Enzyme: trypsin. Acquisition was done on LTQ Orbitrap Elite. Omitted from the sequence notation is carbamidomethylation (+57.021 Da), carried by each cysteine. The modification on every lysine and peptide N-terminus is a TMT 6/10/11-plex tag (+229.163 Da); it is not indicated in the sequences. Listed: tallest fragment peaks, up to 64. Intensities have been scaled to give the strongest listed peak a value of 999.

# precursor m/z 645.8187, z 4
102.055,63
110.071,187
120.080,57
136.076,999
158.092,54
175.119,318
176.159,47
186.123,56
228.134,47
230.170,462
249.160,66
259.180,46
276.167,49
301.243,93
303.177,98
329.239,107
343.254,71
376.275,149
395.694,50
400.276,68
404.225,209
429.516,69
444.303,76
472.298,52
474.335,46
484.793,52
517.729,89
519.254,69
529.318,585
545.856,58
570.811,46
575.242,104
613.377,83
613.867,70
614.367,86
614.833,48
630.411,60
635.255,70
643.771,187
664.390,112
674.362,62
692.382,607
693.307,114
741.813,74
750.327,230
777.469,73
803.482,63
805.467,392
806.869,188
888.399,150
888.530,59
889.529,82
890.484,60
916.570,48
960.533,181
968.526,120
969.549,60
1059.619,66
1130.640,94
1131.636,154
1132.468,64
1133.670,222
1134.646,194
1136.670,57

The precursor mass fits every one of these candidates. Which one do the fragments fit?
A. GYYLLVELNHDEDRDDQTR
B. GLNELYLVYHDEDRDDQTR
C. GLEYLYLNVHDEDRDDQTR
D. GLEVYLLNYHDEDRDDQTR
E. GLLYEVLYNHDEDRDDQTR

Candidate C. Matched fragment ions of the b and y series: 9 for A, 10 for B, 18 for C, 11 for D and 12 for E.

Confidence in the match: 99%
Fragment matches: 102.055: imm. E, 110.071: imm. H, 136.076: imm. Y, 158.092: y_1-NH3, 175.119: y_1, 228.134: internal LN, 230.170: tag ion, 276.167: y_2, 395.694: y_6^2, 400.276: b_2, 404.225: y_3, 429.516: y_10^3, 517.729: y_8^2, 519.254: y_4, 529.318: b_3, 575.242: y_9^2, 635.255: y_10-NH3^2, 643.771: y_10^2, 664.390: a_4, 692.382: b_4, 693.307: y_11^2, 741.813: y_12-NH3^2, 750.327: y_12^2, 777.469: a_5, 805.467: b_5, 806.869: y_13^2, 888.399: y_14^2, 968.526: b_6